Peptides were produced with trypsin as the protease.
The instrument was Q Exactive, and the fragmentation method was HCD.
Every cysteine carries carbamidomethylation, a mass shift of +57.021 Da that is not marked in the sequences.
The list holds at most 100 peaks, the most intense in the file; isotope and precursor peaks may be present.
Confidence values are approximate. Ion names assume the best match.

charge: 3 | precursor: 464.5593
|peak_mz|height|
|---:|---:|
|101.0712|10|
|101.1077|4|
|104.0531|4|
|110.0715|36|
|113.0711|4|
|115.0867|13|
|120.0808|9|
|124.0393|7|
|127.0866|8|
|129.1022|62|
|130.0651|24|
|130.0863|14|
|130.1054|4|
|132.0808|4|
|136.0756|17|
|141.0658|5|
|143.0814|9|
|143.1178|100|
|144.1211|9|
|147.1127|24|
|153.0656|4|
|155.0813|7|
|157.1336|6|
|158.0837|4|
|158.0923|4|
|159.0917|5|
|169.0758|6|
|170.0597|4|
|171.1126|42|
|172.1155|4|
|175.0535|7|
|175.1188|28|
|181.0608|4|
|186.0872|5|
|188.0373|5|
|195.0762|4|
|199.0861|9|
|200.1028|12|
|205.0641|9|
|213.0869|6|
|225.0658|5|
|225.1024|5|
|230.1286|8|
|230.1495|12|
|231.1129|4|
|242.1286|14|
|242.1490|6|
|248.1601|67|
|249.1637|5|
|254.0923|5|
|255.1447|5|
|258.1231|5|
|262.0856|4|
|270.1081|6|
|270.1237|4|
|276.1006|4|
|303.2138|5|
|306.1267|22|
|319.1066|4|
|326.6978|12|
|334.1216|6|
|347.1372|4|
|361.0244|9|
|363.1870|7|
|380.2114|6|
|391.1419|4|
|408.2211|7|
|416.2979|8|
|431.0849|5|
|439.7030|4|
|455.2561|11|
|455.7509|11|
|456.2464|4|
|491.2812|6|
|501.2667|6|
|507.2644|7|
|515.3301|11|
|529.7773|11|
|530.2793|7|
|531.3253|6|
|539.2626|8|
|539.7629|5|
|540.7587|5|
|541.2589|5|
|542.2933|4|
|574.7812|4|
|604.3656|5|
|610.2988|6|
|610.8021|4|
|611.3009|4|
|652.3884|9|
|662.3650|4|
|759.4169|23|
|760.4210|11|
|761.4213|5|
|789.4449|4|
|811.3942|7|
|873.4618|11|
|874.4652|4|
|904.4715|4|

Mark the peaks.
[(147.11, "y1"), (248.16, "y2"), (363.19, "y3"), (491.28, "y4"), (604.37, "y5"), (789.44, "y7"), (904.47, "y8"), (501.27, "y9++"), (529.78, "y10++"), (334.12, "b2"), (391.14, "b3"), (129.10, "y1-H2O"), (130.09, "y1-NH3"), (230.15, "y2-H2O"), (270.12, "b2-CH4SO"), (306.13, "a2"), (270.11, "internal GPD"), (101.07, "Imm-Q"), (101.11, "Imm-K"), (104.05, "Imm-M"), (159.09, "Imm-W"), (130.11, "y1-H2O isotope"), (249.16, "y2 isotope"), (530.28, "y10++ isotope")]

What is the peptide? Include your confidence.
M(ox)WGPDGQLKDTK [99%]

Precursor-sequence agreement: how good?
Against the calculated m/z of 464.5590, the error is +0.7 ppm.